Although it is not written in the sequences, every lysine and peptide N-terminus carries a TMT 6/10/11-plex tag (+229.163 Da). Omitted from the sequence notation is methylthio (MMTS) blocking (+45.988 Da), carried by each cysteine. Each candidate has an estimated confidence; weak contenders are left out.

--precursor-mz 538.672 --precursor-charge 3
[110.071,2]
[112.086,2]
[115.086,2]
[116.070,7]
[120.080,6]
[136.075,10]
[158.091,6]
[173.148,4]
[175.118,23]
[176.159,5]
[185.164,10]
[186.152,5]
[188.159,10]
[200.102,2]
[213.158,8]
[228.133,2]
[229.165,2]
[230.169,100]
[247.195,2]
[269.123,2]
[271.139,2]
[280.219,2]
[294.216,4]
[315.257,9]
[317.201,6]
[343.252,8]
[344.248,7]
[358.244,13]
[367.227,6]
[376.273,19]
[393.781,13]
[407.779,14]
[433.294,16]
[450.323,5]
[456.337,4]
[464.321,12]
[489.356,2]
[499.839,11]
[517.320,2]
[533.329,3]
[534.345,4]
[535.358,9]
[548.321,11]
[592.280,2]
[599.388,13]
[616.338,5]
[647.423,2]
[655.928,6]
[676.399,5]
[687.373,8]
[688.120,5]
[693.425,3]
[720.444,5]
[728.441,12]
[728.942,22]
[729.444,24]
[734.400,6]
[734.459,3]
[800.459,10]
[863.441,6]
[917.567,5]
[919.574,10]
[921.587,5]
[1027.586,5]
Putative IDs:
#1 KQVLAAQLER	99%
Formula: C66[13C]8H130N18[15N]2O19
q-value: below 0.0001
Protein match: Aldehyde dehydrogenase family 16 member A1 (Aldh16a1, Q3T1L0)
Residues: 603-612
Taxon: Rattus norvegicus
Observed mass: 1612.994 Da
Residues whose order the peaks leave open: none
Peak assignments:
m/z 175.118: y1+
m/z 616.338: y5+
m/z 687.373: y6+
m/z 800.459: y7+
m/z 1027.586: y9+
m/z 294.216: b1++
m/z 358.244: b2++
m/z 407.779: b3++
m/z 464.321: b4++
m/z 499.839: b5++
m/z 535.358: b6++
m/z 599.388: b7++
m/z 655.928: b8++
m/z 720.444: b9++
m/z 158.091: y1-NH3+
m/z 271.139: internal AAQ
m/z 112.086: imm. R-NH3
m/z 230.169: intact tag

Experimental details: The study's record names Mus musculus and Rattus norvegicus. Digestion enzyme: trypsin. MS used: Q Exactive HF.